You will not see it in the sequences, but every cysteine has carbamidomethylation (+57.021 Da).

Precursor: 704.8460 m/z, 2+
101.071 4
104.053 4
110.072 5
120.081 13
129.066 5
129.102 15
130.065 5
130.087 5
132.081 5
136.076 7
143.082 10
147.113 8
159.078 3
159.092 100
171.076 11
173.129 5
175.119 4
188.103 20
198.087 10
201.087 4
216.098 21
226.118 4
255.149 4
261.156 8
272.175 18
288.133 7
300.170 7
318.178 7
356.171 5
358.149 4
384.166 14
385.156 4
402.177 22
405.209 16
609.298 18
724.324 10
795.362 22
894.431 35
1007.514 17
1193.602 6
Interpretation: NTWIVADGFSGNK
Chance of being right: 99%
Could also be: none
Modifications: none; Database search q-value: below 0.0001
Fragment matches: 120.081 is imm(F) | 129.102 is y1-H2O | 130.087 is y1-NH3 | 147.113 is y1 | 159.092 is imm(W) | 188.103 is a2 | 198.087 is b2-H2O | 216.098 is b2 | 261.156 is y2 | 272.175 is WI-CO internal | 288.133 is TW internal | 300.170 is WI internal | 318.178 is y3 | 384.166 is b3-H2O | 402.177 is b3 | 405.209 is y4 | 609.298 is y6 | 724.324 is y7 | 795.362 is y8 | 894.431 is y9 | 1007.514 is y10 | 1193.602 is y11

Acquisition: Sample: Glycine max. The sample: material: leaf; setting: growth chamber, vermiculite; time: 28 days after planting. Digestion: trypsin. Run on Q Exactive HF.